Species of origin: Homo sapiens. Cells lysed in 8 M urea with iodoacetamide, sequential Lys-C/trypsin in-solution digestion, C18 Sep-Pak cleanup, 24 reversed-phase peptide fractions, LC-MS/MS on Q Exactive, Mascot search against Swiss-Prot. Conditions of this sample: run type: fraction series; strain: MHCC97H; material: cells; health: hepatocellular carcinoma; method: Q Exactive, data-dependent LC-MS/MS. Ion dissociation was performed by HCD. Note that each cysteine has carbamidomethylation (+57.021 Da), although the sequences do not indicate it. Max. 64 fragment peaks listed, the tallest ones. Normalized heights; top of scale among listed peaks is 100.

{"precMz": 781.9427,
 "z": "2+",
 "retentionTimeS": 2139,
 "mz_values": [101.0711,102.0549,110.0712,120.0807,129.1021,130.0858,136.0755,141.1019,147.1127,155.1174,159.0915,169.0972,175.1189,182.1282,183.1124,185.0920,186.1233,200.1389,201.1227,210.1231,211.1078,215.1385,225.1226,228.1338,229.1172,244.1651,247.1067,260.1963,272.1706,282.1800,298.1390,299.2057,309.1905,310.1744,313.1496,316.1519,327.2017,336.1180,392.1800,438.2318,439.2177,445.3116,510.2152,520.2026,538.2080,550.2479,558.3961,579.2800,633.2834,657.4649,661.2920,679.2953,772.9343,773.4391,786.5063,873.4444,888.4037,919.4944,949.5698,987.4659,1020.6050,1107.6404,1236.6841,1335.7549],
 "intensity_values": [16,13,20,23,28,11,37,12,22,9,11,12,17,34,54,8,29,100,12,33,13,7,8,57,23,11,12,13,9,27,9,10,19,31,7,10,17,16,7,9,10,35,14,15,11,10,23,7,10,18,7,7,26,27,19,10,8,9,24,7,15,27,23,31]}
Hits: {"QVVESAYEVIKLKG": "near certain"}
Modified residues: none
Elemental formula: C71H119N17O22
Precursor mass error: -0.5 ppm
Share of listed intensity explained: 60%
Bonds covered: 9 of 13
From protein: L-lactate dehydrogenase A chain (LDHA, P00338)
Position in protein: 233-246
Protein's organism: Homo sapiens
Precursor neutral mass: 1561.871 Da
Annotation: 445.3116 -> y4 | 558.3961 -> y5 | 657.4649 -> y6 | 786.5063 -> y7 | 949.5698 -> y8 | 1020.6050 -> y9 | 1107.6404 -> y10 | 1236.6841 -> y11 | 1335.7549 -> y12 | 228.1338 -> b2 | 327.2017 -> b3 | 186.1233 -> y2-18 | 210.1231 -> b2-18 | 211.1078 -> b2-17 | 309.1905 -> b3-18 | 310.1744 -> b3-17 | 438.2318 -> b4-18 | 439.2177 -> b4-17 | 888.4037 -> b8-18 | 101.0711 -> a1 | 200.1389 -> a2 | 299.2057 -> a3 | 772.9343 -> precursor-18^2 | 201.1227 -> internal-VE-28 | 229.1172 -> internal-VE | 298.1390 -> internal-VES-18 | 316.1519 -> internal-VES | 392.1800 -> internal-YEV | 102.0549 -> E immonium | 136.0755 -> Y immonium | 773.4391 -> precursor-18^2 isotope